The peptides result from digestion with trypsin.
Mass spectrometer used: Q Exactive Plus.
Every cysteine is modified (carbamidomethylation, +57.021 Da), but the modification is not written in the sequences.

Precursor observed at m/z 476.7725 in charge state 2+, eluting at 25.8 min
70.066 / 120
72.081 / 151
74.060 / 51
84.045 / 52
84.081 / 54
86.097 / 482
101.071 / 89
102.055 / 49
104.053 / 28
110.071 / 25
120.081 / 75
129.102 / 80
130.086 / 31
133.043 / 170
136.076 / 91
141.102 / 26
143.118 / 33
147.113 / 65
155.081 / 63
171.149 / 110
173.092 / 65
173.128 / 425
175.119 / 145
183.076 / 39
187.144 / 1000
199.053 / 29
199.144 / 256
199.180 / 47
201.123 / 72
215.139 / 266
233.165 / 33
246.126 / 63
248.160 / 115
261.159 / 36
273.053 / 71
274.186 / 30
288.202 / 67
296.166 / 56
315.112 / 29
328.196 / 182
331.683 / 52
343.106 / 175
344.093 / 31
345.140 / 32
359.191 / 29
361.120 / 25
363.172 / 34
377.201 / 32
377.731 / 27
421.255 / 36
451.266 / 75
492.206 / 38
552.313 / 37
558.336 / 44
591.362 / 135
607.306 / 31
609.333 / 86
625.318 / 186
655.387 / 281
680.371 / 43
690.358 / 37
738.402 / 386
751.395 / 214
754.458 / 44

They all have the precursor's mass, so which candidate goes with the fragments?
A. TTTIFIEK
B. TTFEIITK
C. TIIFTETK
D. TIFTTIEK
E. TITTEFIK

C - TIIFTETK.

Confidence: 98%
Annotated peaks: 147.113 is y_1 | 248.160 is y_2 | 377.201 is y_3 | 625.318 is y_5 | 738.402 is y_6 | 215.139 is b_2 | 129.102 is y_1-H2O | 130.086 is y_1-NH3 | 359.191 is y_3-H2O | 607.306 is y_5-H2O | 74.060 is a_1 | 187.144 is a_2 | 233.165 is internal IF-CO | 261.159 is internal IF | 84.045 is imm. E-H2O | 84.081 is imm. K-NH3 | 86.097 is imm. L/I | 102.055 is imm. E | 120.081 is imm. F